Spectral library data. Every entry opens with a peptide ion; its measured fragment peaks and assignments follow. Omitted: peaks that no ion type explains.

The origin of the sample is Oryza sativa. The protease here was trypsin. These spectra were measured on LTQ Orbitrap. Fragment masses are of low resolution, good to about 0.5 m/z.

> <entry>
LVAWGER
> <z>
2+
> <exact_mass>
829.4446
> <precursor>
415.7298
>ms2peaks
• 185.05 : 116 "a2"
• 213.00 : 165 "b2"
• 284.16 : 39 "b3"
• 361.25 : 75 "y3"
• 470.21 : 35 "b4"
• 547.33 : 127 "y4"
• 618.33 : 999 "y5"
• 619.29 : 10 "y5 isotope"
$$$$
Confidence in the match: 0.99

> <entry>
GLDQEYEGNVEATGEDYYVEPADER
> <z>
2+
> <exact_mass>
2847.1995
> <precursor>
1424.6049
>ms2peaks
• 587.37 : 999 "y5"
• 716.36 : 652 "y6"
• 717.44 : 152 "y6 isotope"
• 815.47 : 288 "y7"
• 978.49 : 541 "y8"
• 979.48 : 118 "y8 isotope"
• 1088.39 : 232 "b10-NH3"
• 1105.46 : 227 "b10"
• 1141.56 : 411 "y9"
• 1142.58 : 136 "y9 isotope"
• 1234.46 : 210 "b11"
• 1256.54 : 262 "y10"
• 1257.61 : 125 "y10 isotope"
• 1282.41 : 131 "y22++"
• 1287.59 : 120 "b12-H2O"
• 1288.53 : 168 "b12-NH3"
• 1305.43 : 140 "b12"
• 1388.53 : 170 "b13-H2O"
• 1406.51 : 245 "b13"
• 1407.51 : 114 "b13 isotope"
• 1543.67 : 560 "y13"
• 1544.80 : 182 "y13 isotope"
• 1592.56 : 116 "b15"
• 1614.67 : 603 "y14"
• 1615.75 : 206 "y14 isotope"
• 1707.51 : 243 "b16"
• 1708.64 : 115 "b16 isotope"
• 1725.67 : 130 "y15-H2O"
• 1743.65 : 620 "y15"
• 1744.67 : 346 "y15 isotope"
• 1842.74 : 163 "y16"
• 1843.77 : 161 "y16 isotope"
• 1870.60 : 210 "b17"
• 1871.61 : 151 "b17 isotope"
$$$$
Confidence in the match: 0.99